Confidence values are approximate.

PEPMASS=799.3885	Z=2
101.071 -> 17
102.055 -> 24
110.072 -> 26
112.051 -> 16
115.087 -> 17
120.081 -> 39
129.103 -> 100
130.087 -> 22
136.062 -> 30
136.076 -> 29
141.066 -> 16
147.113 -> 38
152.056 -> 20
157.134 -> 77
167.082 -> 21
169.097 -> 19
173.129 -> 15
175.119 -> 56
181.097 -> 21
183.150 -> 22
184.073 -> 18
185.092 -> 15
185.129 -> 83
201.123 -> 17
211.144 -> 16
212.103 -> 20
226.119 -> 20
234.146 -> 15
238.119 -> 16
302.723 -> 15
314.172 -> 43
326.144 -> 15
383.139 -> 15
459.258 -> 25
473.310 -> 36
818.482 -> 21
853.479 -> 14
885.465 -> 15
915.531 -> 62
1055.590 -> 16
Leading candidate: ALEMGT(ph)PPFTPTKK
Confidence in the match: 99%
Modified residues: phosphorylation on T6; Intensity explained: 50%; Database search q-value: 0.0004; Taxon: Neurospora crassa; Measured neutral mass: 1596.762 Da; Residues the ladder does not order: A1-L2, M4-T6, P8-T10, P11-K13
Peak labels: {"y1-H2O": 129.103, "b2": 185.129, "a2": 157.134, "y8": 915.531, "b3": 314.172, "immonium F": 120.081, "y1": 147.113, "y4": 473.310, "immonium E": 102.055, "y1-NH3": 130.087, "y7": 818.482, "y10-H3PO4": 1055.590}

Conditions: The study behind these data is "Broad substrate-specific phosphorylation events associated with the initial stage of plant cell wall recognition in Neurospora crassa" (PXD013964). The sample derives from Neurospora crassa. Recorded for this sample: strain: FGSC 2489; genotype: wild type; medium: Vogel's salts, pre-grown on 2% sucrose; treatment: D-galacturonic acid + L-rhamnose; dose: 1 mM each; time: 2 minute; extract: IMAC phosphopeptide enrichment. Digested with trypsin. Instrument for these spectra: Q Exactive.